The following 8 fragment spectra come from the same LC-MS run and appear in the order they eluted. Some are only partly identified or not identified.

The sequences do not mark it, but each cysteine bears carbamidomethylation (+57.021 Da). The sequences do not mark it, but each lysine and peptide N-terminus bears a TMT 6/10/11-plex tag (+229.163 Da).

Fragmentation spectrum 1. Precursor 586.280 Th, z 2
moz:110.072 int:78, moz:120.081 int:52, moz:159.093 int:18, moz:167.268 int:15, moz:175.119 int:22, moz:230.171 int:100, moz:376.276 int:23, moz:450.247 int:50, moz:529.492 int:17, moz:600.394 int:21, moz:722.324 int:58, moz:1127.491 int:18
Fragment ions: [(120.081, "immonium F"), (175.119, "y1"), (230.171, "whole tag"), (450.247, "y4"), (722.324, "b4")]
Best hit: DFDDFAGR (50%); or other (50%)

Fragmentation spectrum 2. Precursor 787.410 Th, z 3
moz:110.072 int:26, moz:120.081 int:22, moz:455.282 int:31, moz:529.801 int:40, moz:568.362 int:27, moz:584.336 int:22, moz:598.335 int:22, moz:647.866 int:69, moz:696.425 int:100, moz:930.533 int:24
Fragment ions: [(110.072, "immonium H"), (120.081, "immonium F"), (455.282, "b3"), (529.801, "b8 2+"), (568.362, "b4"), (598.335, "b9 2+"), (647.866, "b10 2+"), (696.425, "b5"), (930.533, "b7")]
Best hit: GPALQPHQHVFEQPTLNAF (90%)
Mods: only the fixed ones
Calculated monoisotopic mass: 2359.2276 Da
Explained intensity: 94%
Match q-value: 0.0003
Protein match: Fumarylacetoacetase isoform X1 (fah, A0AC58FY41)
Organism: Danio rerio
Stretches of unproven order: G1-A3, P6-H7, F11-F19

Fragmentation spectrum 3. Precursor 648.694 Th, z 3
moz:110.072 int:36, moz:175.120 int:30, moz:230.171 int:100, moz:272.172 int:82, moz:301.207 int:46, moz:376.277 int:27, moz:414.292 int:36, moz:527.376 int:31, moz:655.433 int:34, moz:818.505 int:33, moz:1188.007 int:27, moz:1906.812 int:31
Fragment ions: [(175.120, "y1"), (230.171, "whole tag"), (272.172, "y2"), (301.207, "b1"), (414.292, "b2"), (527.376, "b3"), (655.433, "b4"), (818.505, "b5")]
Best hit: AIIQYIEETRPEPR (99%)
Mods: only the fixed ones
Calculated monoisotopic mass: 1943.0679 Da
Explained intensity: 76%
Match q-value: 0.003
Protein match: Maleylacetoacetate isomerase (gstz1, Q6DGL3)
Organism: Danio rerio
Stretches of unproven order: I6-E12

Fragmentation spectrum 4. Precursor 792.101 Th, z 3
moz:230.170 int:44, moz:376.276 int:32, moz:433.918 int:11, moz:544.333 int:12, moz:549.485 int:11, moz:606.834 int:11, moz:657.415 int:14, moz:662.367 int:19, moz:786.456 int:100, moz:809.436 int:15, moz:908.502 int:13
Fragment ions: [(230.170, "whole tag"), (376.276, "y1"), (544.333, "b3"), (657.415, "b4"), (662.367, "y4"), (786.456, "b5"), (809.436, "y5"), (908.502, "y6")]
Best hit: SLNLEPDNVGVVVFGNDK (90%)
Mods: only the fixed ones
Calculated monoisotopic mass: 2373.2946 Da
Explained intensity: 88%
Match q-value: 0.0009
Protein match: ATP synthase subunit alpha (atp5fa1, Q08BA1)
Organism: Danio rerio
Stretches of unproven order: S1-N3, P6-V12, G15-D17

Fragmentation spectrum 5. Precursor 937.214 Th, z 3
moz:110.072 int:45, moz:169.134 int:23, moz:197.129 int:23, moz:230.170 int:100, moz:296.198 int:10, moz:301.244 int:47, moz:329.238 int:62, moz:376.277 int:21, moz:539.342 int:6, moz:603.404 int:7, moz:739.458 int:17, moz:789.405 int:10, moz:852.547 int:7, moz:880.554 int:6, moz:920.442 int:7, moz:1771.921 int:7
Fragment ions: [(169.134, "int. PV-CO"), (197.129, "int. PV"), (230.170, "whole tag"), (296.198, "int. PVV"), (301.244, "a1"), (329.238, "b1"), (376.277, "y1"), (539.342, "y2"), (739.458, "y4"), (852.547, "y5")]
Best hit: VPVVLGSPDDVKEYISIYK as its M+1 isotope (90%)
Mods: only the fixed ones
Calculated monoisotopic mass: 2807.6293 Da
Explained intensity: 79%
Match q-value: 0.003
Protein match: Fructose-1,6-bisphosphatase 1 (fbp1b, Q7T337)
Organism: Danio rerio
Stretches of unproven order: P2-Y14, S16-I17

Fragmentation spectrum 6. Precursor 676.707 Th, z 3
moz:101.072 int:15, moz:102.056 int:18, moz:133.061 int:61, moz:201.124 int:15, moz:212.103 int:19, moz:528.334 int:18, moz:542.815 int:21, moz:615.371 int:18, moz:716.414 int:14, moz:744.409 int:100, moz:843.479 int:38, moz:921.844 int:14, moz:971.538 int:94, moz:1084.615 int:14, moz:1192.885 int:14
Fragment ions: [(101.072, "immonium Q"), (102.056, "immonium E"), (133.061, "y1"), (201.124, "int. TV"), (528.334, "b3"), (615.371, "b4"), (716.414, "a5"), (744.409, "b5"), (843.479, "b6"), (971.538, "b7"), (1084.615, "b8")]
Best hit: LGQSEVQLVQTVIDGVN (90%)
Mods: only the fixed ones
Calculated monoisotopic mass: 2027.1102 Da
Explained intensity: 85%
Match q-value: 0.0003
Protein match: Creatine kinase U-type, mitochondrial (ckmt1, Q7ZUN7)
Organism: Danio rerio
Stretches of unproven order: L1-Q3, V9-V16

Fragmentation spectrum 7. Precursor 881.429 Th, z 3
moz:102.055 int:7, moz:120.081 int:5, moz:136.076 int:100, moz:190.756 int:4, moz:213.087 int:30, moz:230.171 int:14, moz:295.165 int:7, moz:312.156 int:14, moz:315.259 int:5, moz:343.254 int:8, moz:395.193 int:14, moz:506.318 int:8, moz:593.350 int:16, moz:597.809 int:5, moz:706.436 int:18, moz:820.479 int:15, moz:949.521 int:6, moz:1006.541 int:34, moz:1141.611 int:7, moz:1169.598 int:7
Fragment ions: [(102.055, "immonium E"), (120.081, "immonium F"), (136.076, "immonium Y"), (213.087, "int. PD"), (230.171, "whole tag"), (295.165, "y2"), (312.156, "int. PDV"), (315.259, "a1"), (343.254, "b1"), (506.318, "b2"), (593.350, "b3"), (706.436, "b4"), (820.479, "b5"), (949.521, "b6"), (1006.541, "b7"), (1141.611, "a8"), (1169.598, "b8")]
Best hit: IYSLNEGYAQQFYPDVTEYL (90%)
Mods: only the fixed ones
Calculated monoisotopic mass: 2641.2791 Da
Explained intensity: 93%
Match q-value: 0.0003
Protein match: Fructose-1,6-bisphosphatase 1 (fbp1b, Q7T337)
Organism: Danio rerio
Stretches of unproven order: A9-E18, Y19-L20

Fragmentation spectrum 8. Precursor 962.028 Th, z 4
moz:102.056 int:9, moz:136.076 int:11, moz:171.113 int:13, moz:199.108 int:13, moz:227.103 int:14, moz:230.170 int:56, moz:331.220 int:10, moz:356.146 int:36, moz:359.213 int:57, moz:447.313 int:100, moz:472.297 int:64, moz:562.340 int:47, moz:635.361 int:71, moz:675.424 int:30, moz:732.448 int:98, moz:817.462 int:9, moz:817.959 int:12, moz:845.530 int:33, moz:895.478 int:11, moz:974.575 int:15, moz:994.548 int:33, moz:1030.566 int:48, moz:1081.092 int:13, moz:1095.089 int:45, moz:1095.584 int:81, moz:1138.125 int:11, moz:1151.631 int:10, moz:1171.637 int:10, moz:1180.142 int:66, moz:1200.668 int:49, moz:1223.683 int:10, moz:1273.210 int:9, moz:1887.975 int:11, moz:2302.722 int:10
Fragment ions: [(102.056, "immonium E"), (136.076, "immonium Y"), (171.113, "int. LG"), (199.108, "int. PT"), (227.103, "int. PE"), (230.170, "whole tag"), (331.220, "a1"), (356.146, "int. PEE"), (359.213, "b1"), (447.313, "y2"), (472.297, "b2"), (562.340, "y3"), (635.361, "b3"), (675.424, "y4"), (732.448, "y5"), (817.462, "b11 2+"), (817.959, "b11 2+ 13C"), (845.530, "y6"), (895.478, "b5"), (974.575, "y7"), (994.548, "b6"), (1030.566, "b15 2+"), (1095.089, "b16 2+"), (1095.584, "b16 2+ 13C"), (1151.631, "b17 2+"), (1171.637, "b18-NH3 2+"), (1180.142, "b18 2+"), (1200.668, "y9")]
Best hit: EIYPYVIQELRPTLDELGIATPEELGIDKA as its M+1 isotope (99%)
Mods: only the fixed ones
Calculated monoisotopic mass: 3843.0963 Da
Explained intensity: 94%
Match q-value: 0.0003
Protein match: Cytochrome c oxidase subunit 5A, mitochondrial (cox5aa, Q4VBU7)
Organism: Danio rerio
Stretches of unproven order: P4-Y5, I7-R11, P12-D15, I19-T21, P22-E23, K29-A30

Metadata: The sample originates from Danio rerio. The sample: material: liver; time: 21 days exposure. Protease: trypsin. These spectra were measured on Q Exactive.